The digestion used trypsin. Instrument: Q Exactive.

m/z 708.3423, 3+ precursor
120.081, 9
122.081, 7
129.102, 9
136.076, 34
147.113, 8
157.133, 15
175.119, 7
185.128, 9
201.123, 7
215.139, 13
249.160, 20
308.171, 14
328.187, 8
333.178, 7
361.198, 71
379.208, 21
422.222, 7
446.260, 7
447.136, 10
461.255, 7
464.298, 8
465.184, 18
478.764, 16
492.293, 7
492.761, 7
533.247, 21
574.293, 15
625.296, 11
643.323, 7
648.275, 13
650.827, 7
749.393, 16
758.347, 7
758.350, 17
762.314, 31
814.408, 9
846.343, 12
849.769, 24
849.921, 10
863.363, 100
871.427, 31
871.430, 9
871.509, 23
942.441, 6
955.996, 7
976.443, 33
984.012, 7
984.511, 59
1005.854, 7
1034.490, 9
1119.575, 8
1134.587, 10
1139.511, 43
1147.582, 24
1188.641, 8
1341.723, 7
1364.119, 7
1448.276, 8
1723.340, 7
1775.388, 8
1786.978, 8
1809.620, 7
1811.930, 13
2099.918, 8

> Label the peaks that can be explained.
{"Y immonium": 136.076, "y1": 175.119, "internal IT": 215.139, "internal VDI": 328.187, "y2": 361.198, "b8^2": 492.761, "y4": 533.247, "b9^2": 574.293, "b5": 643.323, "y5": 648.275, "b6": 758.347, "y6": 762.314, "y7-NH3": 846.343, "y14-H2O^2": 849.921, "y7": 863.363, "b7": 871.430, "y8": 976.443, "b8": 984.511, "a9": 1119.575, "y9": 1139.511, "b9": 1147.582}

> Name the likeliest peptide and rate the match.
DKYHVDIIYITNDGDWR
Match probability: 99%
Close rivals: -

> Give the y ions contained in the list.
y1, y2, y4, y5, y6, y7, y8 and y9.

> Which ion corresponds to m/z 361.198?
mz=361.198; ion=y2; description=the last 2 residues (WR), charge 1+

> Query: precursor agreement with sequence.
The deviation from the calculated m/z of 708.3446 is -3.2 ppm.

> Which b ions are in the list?
b5, b6, b7, b8 and b9.